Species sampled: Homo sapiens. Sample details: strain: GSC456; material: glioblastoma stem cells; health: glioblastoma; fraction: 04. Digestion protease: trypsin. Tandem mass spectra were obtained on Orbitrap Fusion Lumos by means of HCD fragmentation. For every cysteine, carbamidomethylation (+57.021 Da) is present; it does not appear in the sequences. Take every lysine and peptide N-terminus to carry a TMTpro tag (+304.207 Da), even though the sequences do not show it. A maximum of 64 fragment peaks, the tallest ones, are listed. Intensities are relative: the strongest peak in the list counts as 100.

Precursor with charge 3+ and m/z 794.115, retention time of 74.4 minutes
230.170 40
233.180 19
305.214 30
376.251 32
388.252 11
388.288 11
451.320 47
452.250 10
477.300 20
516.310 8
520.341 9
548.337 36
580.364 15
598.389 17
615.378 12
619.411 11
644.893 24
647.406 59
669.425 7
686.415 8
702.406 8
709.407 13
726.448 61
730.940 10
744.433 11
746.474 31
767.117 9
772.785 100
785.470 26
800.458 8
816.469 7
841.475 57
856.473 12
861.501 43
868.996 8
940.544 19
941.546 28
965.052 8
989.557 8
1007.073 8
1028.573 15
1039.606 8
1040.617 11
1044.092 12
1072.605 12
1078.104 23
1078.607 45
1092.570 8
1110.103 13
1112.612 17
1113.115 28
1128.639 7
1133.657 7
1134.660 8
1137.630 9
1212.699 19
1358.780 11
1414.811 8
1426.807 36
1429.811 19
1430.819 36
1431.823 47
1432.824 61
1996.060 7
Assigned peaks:
* 772.785 = p-CH4SO(3+)
* 451.320 = y1
* 305.214 = whole tag
* 644.893 = y5(2+)
* 580.364 = y2
* 1028.573 = b7-CH4SO
* 709.407 = y3
* 615.378 = b3-CH4SO
* 856.473 = y4
* 452.250 = b1
* 702.406 = y6(2+)
* 965.052 = y11(2+)
* 1092.570 = b7
* 516.310 = b2-CH4SO
* 686.415 = b4-CH4SO
* 800.458 = b5-CH4SO
Putative peptide: M[Oxidation]QVANIDKFEEK
Posterior probability: 0.90
Explained intensity: 24%; Cleavages seen: 7 of 11; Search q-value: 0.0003; Neutral mass: 2379.323 Da; Order not fixed by the main ion series: Q2-I6
Probably mixed in: ATAVVDGAFK, charge 2, m/z 793.97; its peaks: b2 477.300, b3 548.337, y2 598.389, b4 647.406, y3 669.425, y4 726.448, b5 746.474, y5 841.475, b6 861.501, y6 940.544, b8 989.557, y7 1039.606